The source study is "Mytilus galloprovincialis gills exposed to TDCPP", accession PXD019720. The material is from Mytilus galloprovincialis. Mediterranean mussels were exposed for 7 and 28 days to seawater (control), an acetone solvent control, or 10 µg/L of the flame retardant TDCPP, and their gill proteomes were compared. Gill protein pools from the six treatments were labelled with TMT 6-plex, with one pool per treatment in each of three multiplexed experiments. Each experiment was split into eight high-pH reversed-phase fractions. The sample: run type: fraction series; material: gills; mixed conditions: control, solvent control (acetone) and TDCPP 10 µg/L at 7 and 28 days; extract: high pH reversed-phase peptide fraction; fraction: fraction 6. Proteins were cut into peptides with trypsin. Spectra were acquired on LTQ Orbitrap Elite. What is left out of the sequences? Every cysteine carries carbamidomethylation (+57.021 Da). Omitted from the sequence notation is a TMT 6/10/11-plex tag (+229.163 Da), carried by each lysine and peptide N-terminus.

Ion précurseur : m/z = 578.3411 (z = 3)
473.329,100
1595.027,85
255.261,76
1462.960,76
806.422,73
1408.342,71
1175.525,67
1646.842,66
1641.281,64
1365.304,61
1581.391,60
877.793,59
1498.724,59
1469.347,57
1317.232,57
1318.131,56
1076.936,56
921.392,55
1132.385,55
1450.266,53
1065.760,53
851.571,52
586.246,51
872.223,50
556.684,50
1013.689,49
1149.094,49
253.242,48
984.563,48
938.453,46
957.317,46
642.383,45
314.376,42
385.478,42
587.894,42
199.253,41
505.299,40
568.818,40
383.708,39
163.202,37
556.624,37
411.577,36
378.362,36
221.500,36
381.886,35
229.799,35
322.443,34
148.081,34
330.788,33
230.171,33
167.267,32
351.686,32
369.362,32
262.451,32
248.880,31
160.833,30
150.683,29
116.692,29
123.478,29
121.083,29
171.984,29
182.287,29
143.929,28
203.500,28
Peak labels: 473.329: y2 +PK; 505.299: b2 +QF; 806.422: b5 +VSD; 230.171: intact tag
Best match: QFVSDPIMIPK - probable
Elemental formula: C75[13C]8H135N15[15N]2O20S; Theoretical neutral mass: 1731.9999 Da; Precursor error: +0.9 ppm; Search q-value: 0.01